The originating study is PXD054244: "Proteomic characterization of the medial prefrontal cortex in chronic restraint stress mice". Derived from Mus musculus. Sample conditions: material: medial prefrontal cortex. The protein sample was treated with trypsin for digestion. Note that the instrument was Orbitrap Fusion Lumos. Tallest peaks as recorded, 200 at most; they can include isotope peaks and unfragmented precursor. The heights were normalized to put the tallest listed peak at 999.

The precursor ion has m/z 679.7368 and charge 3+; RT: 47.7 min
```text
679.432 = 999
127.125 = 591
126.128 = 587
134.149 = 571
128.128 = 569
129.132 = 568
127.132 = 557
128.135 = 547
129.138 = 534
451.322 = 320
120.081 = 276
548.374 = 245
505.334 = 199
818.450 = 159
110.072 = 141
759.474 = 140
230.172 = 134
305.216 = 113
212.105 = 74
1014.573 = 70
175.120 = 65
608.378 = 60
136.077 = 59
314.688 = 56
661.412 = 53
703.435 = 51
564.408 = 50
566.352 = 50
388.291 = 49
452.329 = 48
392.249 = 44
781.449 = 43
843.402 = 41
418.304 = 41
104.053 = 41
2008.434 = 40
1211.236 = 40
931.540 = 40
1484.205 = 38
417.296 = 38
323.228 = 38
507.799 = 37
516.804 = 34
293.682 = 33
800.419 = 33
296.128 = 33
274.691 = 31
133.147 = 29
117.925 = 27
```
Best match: [+304.2071]-SLPTDLTFVPNPK[+304.2071], very high
Mods: a TMTpro tag on the N-terminus and a TMTpro tag on K13; Formula: C82[13C]14H155N17[15N]4O26; Error: +4.0 ppm; Intensity explained: 74%; Cleavages seen: 8 of 12; Species: Mus musculus
Fragment ions: {"451.322": "y1", "548.374": "y2", "274.691": "y2++", "759.474": "y4", "392.249": "b1", "505.334": "b2", "703.435": "b4", "818.450": "b5", "931.540": "b6", "1014.573": "b7-H2O", "212.105": "PN internal", "120.081": "imm F", "305.216": "intact tag", "126.128": "tag reporter", "127.125": "tag reporter", "127.132": "tag reporter", "128.128": "tag reporter", "128.135": "tag reporter", "129.132": "tag reporter", "129.138": "tag reporter", "133.147": "tag reporter", "134.149": "tag reporter", "452.329": "y1 isotope"}